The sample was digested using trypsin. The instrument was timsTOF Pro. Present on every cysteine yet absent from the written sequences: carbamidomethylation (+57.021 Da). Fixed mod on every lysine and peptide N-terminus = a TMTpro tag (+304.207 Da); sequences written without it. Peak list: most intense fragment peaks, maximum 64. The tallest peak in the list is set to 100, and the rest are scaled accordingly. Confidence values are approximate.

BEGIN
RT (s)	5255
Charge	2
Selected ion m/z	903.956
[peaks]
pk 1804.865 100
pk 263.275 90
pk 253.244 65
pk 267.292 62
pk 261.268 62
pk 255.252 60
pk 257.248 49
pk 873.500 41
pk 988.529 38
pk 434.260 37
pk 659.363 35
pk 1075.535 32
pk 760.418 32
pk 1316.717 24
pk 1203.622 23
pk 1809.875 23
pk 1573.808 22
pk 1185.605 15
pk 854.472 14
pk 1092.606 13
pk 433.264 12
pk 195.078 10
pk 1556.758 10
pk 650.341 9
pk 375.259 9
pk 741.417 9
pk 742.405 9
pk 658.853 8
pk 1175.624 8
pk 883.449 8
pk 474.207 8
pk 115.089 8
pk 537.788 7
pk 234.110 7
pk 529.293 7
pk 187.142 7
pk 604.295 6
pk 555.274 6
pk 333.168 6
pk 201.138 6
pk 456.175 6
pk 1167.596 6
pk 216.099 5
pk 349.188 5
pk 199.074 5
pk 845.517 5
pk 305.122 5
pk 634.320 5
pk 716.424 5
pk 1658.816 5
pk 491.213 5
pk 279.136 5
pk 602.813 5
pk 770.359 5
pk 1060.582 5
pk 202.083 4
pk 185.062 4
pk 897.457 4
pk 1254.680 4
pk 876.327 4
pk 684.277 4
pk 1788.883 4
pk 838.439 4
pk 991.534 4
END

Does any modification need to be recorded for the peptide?
No modification to report.

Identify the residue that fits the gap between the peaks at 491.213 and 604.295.
Peak-to-peak difference 113.082; matches leucine or isoleucine (L/I), residue mass 113.084.

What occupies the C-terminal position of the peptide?
N, that is, asparagine.

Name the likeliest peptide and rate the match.
EPQTLDSQIQETN
Conf.: 0.99

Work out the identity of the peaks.
y2-H2O = 216.099; y2 = 234.110; b1 = 434.260; y4 = 491.213; y5 = 604.295; b3 = 659.363; b4-H2O = 742.405; b4 = 760.418; b5 = 873.500; b6 = 988.529; a8 = 1175.624; b8-H2O = 1185.605; b8 = 1203.622; b9 = 1316.717; b11-NH3 = 1556.758; b11 = 1573.808

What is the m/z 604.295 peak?
The m/z 604.295 peak is y5, meaning the last 5 residues (IQETN), charge 1+.

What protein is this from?
Microtubule-associated protein (Map4, A0A8C2LVF8), residues 1100 to 1112.